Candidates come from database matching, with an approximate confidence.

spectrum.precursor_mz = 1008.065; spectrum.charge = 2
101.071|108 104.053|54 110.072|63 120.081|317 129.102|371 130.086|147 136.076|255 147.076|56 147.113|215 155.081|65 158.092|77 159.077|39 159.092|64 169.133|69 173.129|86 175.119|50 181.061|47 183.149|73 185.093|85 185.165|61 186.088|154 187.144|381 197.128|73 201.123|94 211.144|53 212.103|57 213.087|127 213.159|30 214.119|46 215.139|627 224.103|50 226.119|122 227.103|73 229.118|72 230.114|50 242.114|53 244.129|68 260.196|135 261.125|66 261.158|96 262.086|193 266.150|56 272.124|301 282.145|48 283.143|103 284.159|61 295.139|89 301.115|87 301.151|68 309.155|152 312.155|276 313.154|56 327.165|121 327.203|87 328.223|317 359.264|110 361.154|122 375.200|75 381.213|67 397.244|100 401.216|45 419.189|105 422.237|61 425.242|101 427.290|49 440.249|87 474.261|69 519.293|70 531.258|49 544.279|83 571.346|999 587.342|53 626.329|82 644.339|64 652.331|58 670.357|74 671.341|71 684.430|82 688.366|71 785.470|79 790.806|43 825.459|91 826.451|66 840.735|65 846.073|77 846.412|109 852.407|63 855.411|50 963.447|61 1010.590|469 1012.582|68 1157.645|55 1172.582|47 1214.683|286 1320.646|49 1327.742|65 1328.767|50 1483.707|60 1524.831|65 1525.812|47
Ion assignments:
- y1 +K, 147.113
- y2 +L, 260.196
- y3 +V, 359.264
- y5 +PD, 571.346
- y6 +I, 684.430
- y7 +T, 785.470
- y9 +PQ, 1010.590
- y10 +F, 1157.645
- y11 +G, 1214.683
- y12 +I, 1327.742
- b2 +TI, 215.139
- b3 +I, 328.223
- b4 +V, 427.290
- b6 +NM(ox), 688.366
- y1-H2O, 129.102
- y1-NH3, 130.086
- b2-H2O, 197.128
- b6-H2O, 670.357
- b6-NH3, 671.341
- b14-NH3, 1524.831
- a2, 187.144
- internal IP-CO, 183.149
- internal PD-CO, 185.093
- internal IV-CO, 185.165
- internal IP, 211.144
- internal QT-H2O, 212.103
- internal PD, 213.087
- internal IV, 213.159
- internal VN, 214.119
- internal PQ, 226.119
- internal QT, 230.114
- internal M(ox)I, 261.125
- internal NM(ox), 262.086
- internal PQT-H2O, 309.155
- internal PDV, 312.155
- internal PQT, 327.165
- internal IVN, 327.203
- internal VNM(ox), 361.154
- internal IPDV, 425.242
- internal PQTI, 440.249
- internal PQTIPD, 652.331
- immonium Q, 101.071
- immonium M, 104.053
- immonium F, 120.081
Peptide matches:
1. TIIVNM(ox)IGFPQTIPDVLK	near certain
Molecular formula: C93H155N21O26S
Calculated mass: 2014.1173 Da
Matched intensity: 63%
Bonds covered: 13 of 17
Source protein: Ribosome-recycling factor, mitochondrial (mRRF1, Q8T0M6)
Organism: Drosophila melanogaster
Neutral mass: 2014.115 Da
Residues whose order the peaks leave open: T1-I2, N5-M6, P10-Q11, P14-D15

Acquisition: Source organism: Drosophila melanogaster. Cleaved with trypsin. Mass spectrometer Q Exactive, fragmentation HCD.